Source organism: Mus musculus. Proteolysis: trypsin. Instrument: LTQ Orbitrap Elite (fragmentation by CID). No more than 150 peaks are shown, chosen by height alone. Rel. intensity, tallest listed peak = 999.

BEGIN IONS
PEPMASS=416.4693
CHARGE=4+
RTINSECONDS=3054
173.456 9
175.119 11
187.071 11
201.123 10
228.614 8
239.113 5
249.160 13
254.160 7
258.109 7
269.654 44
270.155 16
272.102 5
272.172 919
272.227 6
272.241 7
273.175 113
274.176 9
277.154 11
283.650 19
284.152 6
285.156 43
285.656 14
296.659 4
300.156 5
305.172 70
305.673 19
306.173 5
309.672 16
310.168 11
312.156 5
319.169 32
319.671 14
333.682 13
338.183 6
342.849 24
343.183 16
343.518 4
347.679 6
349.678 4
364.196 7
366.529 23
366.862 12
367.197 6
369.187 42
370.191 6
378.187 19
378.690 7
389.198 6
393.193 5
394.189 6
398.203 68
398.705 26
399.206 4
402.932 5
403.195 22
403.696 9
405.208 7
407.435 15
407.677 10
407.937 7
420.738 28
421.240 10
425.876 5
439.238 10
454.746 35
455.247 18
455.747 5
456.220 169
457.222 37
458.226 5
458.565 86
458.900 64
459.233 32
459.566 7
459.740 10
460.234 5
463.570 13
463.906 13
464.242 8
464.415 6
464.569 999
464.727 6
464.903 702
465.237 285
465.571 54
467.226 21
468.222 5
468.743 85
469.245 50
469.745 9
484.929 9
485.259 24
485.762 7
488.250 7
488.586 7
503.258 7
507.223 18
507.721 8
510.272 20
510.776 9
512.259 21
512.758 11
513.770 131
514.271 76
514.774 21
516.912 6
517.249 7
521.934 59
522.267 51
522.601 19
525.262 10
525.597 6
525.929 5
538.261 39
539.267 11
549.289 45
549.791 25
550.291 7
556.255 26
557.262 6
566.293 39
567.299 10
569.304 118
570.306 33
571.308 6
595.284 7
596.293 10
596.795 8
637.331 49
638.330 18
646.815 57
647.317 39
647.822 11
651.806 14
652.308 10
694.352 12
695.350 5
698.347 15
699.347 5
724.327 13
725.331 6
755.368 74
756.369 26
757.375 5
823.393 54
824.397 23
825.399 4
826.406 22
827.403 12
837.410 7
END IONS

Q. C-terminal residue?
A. Arginine (R).

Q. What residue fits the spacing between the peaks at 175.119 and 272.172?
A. The two peaks differ by 97.053; this matches proline (P), residue mass 97.053.

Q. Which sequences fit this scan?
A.
1. VTHEVAGELSPRDPR, secure

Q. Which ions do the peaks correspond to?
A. 175.119 y1; 187.071 int(GE); 201.123 b2; 239.113 int(TH); 254.160 y2-H2O; 258.109 int(AGE); 272.172 y2; 273.175 y2 isotope; 274.176 y2 2nd isotope; 283.650 b5++; 284.152 b5++ isotope; 300.156 int(EVA); 319.169 b6++; 319.671 b6++ isotope; 338.183 b3; 342.849 y9+++; 343.183 y9+++ isotope; 343.518 y9+++ 2nd isotope; 347.679 b7++; 364.196 y6++; 366.529 y10+++; 366.862 y10+++ isotope; 367.197 y10+++ 2nd isotope; 369.187 y3-H2O; 370.191 y3-H2O isotope; 403.195 b8-H2O++; 403.696 b8-H2O++ isotope; 420.738 y7++; 421.240 y7++ isotope; 456.220 int(SPRD); 457.222 int(SPRD) isotope; 458.226 int(SPRD) 2nd isotope; 464.569 b13+++; 464.903 b13+++ isotope; 465.237 b13+++ 2nd isotope; 465.571 b13+++ 3rd isotope; 467.226 b4; 468.743 b9++; 469.245 b9++ isotope; 469.745 b9++ 2nd isotope; 485.259 y8++; 485.762 y8++ isotope; 488.250 y13+++; 488.586 y13+++ isotope; 503.258 b10-H2O++; 512.259 b10++; 512.758 b10++ isotope; 513.770 y9++; 514.271 y9++ isotope; 514.774 y9++ 2nd isotope; 521.934 y14+++; 522.267 y14+++ isotope; 522.601 y14+++ 2nd isotope; 549.289 y10++; 549.791 y10++ isotope; 550.291 y10++ 2nd isotope; 566.293 b5; 567.299 b5 isotope; 637.331 b6; 638.330 b6 isotope; 694.352 b7; 695.350 b7 isotope; 823.393 b8; 824.397 b8 isotope; 825.399 b8 2nd isotope

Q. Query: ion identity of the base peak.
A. m/z 464.569 is b13+++: the first 13 residues (VTHEVAGELSPRD), charge 3+.

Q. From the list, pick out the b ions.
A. b2, b3, b4, b5, b6, b7, b8, b9, b10 and b13.

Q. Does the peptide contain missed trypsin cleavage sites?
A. Missed cleavages: 1; C-terminal to R12.

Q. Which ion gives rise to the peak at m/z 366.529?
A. Assignment for m/z 366.529: y10+++, i.e. the last 10 residues (AGELSPRDPR), charge 3+.